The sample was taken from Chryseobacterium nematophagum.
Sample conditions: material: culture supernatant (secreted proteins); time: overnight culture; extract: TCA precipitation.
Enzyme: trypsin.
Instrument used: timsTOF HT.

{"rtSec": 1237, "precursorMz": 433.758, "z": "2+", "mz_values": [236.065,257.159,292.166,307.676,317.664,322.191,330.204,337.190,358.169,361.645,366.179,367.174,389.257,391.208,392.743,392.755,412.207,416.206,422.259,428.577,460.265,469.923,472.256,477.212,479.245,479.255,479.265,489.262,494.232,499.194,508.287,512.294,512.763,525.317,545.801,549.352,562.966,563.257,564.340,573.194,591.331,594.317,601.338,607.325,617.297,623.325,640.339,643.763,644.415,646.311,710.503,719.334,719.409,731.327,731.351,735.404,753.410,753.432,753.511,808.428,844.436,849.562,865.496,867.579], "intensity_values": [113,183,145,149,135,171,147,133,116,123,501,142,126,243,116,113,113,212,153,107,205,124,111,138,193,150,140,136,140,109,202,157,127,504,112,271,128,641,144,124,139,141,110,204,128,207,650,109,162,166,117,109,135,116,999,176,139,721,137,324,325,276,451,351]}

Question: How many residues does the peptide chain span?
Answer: 7 residues long.

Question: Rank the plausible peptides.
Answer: IIDHLQK
How sure: 95%
Runners-up: none

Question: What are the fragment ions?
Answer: y(6) (753.432), y(5) (640.339), y(4) (525.317), y(5)-17 (623.325), y(4)-17 (508.287), y(2)-18 (257.159), y(6)-18 (735.404), b(4) (479.265)

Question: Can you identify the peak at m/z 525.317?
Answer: That's y(4) at m/z 525.317, in other words the last 4 residues (HLQK), charge 1+.

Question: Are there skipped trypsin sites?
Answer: No missed sites.